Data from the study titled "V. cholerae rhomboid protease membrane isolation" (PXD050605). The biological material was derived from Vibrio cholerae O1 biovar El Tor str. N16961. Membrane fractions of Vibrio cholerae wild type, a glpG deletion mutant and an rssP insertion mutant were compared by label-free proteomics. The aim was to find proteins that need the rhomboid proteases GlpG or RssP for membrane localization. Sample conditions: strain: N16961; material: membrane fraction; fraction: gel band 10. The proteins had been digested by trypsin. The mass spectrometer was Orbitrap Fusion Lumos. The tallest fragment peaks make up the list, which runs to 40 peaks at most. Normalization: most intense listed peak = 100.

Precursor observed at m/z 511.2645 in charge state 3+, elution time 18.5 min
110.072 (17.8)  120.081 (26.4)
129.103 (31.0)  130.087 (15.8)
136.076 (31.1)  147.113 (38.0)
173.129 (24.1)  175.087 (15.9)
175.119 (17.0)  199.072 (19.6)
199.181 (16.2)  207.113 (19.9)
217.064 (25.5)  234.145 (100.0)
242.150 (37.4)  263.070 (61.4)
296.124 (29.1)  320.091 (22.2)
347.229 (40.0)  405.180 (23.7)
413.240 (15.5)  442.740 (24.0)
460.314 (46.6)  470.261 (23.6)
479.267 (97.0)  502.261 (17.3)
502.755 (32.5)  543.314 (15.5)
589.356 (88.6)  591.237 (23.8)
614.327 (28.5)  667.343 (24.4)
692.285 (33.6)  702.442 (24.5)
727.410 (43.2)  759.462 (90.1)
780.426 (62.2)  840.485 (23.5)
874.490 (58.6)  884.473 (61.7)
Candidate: RQIESILTGEDDR (confidence 99%)
Chemical formula: C62H106N20O25
Monoisotopic mass: 1530.7638 Da
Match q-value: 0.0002
Protein match: Phospho-2-dehydro-3-deoxyheptonate aldolase (VC_1507, Q9KRX6)
Location: 83-95
Order not shown by the fragments: R1-S5, G9-D12
Matched peaks: 175.119 y1; 296.124 y5 2+; 591.237 y5; 614.327 b5; 692.285 y6; 727.410 b6; 840.485 b7